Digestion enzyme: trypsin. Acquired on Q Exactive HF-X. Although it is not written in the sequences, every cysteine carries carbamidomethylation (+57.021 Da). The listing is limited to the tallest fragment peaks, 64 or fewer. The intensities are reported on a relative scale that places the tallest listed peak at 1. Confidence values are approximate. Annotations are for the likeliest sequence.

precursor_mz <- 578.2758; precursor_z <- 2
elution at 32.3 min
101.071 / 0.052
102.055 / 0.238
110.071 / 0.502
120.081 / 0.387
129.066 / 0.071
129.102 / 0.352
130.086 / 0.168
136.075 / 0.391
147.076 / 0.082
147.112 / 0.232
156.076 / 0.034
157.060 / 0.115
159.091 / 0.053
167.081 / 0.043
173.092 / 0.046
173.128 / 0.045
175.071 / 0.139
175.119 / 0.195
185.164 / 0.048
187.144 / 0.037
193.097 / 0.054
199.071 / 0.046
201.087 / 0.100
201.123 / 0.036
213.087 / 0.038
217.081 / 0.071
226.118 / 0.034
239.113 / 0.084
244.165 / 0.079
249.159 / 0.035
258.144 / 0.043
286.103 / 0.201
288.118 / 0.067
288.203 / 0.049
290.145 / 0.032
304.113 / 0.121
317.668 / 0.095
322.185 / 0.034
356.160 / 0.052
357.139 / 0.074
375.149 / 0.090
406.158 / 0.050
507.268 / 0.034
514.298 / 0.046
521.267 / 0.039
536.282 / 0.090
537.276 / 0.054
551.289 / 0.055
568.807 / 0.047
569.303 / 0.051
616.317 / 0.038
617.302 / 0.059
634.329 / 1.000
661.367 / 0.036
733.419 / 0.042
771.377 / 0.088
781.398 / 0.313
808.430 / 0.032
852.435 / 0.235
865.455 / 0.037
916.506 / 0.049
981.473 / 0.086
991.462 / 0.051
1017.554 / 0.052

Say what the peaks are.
{"102.06": "imm. E", "120.08": "imm. F", "147.08": "a2+", "157.06": "b2-H2O+", "173.09": "internal-EA-CO", "175.07": "b2+", "175.12": "y1+", "199.07": "internal-SE-H2O", "201.09": "internal-EA", "217.08": "internal-SE", "286.10": "b3-H2O+", "288.12": "internal-SEA", "304.11": "b3+", "317.67": "y5++", "322.19": "y2+", "357.14": "b4-H2O+", "375.15": "b4+", "537.28": "y4+", "616.32": "y5-H2O+", "617.30": "y5-NH3+", "634.33": "y5+", "781.40": "y6+", "852.44": "y7+", "981.47": "y8+"}

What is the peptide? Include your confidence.
  SSEAFPTNFR (0.99)